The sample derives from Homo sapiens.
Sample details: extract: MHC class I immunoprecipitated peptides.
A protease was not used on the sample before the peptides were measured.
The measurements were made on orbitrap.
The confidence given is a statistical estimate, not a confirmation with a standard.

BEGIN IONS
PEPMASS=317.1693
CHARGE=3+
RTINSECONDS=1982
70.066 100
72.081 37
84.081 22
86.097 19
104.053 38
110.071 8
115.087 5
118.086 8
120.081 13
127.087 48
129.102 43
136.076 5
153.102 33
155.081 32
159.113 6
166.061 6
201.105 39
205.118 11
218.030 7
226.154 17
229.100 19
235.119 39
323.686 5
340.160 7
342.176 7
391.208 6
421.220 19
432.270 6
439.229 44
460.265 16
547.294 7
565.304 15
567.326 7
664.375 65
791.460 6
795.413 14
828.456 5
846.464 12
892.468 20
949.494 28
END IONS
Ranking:
1) GPMPKPHSV - 99%
Chemical formula: C42H68N12O11S
Calculated mass: 948.4851 Da
Mass error: +1.0 ppm
Intensity explained: 77%
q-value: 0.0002
Protein match: Vesicle-associated membrane protein-associated protein A (VAPA, Q9P0L0)
Position in protein: 157-165
Species: Homo sapiens
Precursor neutral mass: 948.486 Da
Order not shown by the fragments: none
Annotated peaks:
118.086 → y1
205.118 → y2
342.176 → y3
439.229 → y4
567.326 → y5
664.375 → y6
795.413 → y7
892.468 → y8
155.081 → b2
421.220 → y4-H2O
323.686 → y6-H2O^2
127.087 → a2
949.494 → p
201.105 → PM-CO internal
226.154 → PK internal
229.100 → PM internal
235.119 → PH internal
460.265 → PKPH internal
547.294 → PKPHS internal
70.066 → immonium P
72.081 → immonium V
84.081 → immonium K-NH3
104.053 → immonium M
110.071 → immonium H